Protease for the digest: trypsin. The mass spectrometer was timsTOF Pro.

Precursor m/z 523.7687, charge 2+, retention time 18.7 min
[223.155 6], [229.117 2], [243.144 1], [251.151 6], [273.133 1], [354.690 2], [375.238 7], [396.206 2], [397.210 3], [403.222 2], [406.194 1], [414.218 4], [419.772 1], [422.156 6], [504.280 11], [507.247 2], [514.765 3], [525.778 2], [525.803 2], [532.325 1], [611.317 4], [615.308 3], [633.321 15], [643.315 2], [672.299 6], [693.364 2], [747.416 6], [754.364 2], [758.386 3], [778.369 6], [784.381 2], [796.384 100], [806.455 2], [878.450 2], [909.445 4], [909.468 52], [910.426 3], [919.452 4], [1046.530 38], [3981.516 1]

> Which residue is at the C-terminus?
R, arginine.

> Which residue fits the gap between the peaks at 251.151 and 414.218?
Gap of 163.067 observed, consistent with residue mass 163.063 for tyrosine (Y).

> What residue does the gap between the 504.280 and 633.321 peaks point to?
Here the gap is 129.041, a match for glutamate (E) with its residue mass of 129.043.

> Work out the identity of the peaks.
796.384,y6
909.468,y7
1046.530,parent
633.321,y5
504.280,y4
375.238,y3
778.369,y6-18
251.151,b2
422.156,internal YEE
223.155,a2
672.299,b5
414.218,b3
514.765,parent-18^2+
615.308,y5-18
396.206,b3-18

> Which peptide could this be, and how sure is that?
{"HLYEEISR": "99%"}

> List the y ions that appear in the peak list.
y3, y4, y5, y6 and y7.